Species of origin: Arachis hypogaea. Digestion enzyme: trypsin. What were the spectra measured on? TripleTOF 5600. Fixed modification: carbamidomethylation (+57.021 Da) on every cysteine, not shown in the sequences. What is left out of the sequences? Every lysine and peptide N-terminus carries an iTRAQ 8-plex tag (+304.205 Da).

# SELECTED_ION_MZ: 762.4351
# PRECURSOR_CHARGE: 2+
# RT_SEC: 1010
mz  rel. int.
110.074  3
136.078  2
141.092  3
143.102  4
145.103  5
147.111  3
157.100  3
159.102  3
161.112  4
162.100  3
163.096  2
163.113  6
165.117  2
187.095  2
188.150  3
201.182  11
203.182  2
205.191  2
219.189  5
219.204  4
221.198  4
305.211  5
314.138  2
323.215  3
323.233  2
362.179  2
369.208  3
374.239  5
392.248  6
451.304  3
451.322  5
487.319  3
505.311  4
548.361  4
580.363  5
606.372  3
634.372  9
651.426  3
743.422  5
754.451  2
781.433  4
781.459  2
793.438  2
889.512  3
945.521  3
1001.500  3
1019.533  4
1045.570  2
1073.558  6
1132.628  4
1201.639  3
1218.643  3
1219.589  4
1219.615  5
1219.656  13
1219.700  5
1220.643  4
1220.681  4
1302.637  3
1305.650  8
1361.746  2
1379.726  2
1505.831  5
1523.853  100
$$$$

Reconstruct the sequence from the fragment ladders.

The precursor ion at m/z 762.4351 carries charge 2+, so its neutral mass is 1522.856 Da.

y ladder from the C-terminus, baseline water + proton = 19.018:
y1 451.322: +432.304 = K(+304.21)
y2 580.363: +129.041 = E
y3 743.422: +163.059 = Y
y5 1019.533: +276.111 = tentatively E + F, order unknown
y6 1132.628: +113.095 = L/I
Difference between MH+ and the last y ion: 391.23 = S with the terminal +304.21

b series, read from the N-terminus, beginning at a proton (1.007):
b1 392.248: +391.241 = S with the terminal +304.21
b3 634.372: +242.124 = tentatively E + L/I, order unknown
b4 781.433: +147.061 = F
b6 1073.558: +292.125 = tentatively E + Y, order unknown
Whole peptide (MH+, less water) minus the last b ion: 432.29 = K(+304.21)

From b 634.372, y 1019.533 and the neutral mass: 129.03 = E

SIEFYEK matches; calculated mass 1522.849 Da. Caveat: nothing in these steps tells L from I.

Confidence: confident
Peaks accounted for:
m/z 136.078: Y immonium
m/z 305.211: intact tag
m/z 392.248: b1
m/z 451.322: y1
m/z 487.319: b2-H2O
m/z 580.363: y2
m/z 606.372: a3
m/z 634.372: b3
m/z 743.422: y3
m/z 781.433: b4
m/z 1019.533: y5
m/z 1073.558: b6
m/z 1132.628: y6
m/z 1523.853: precursor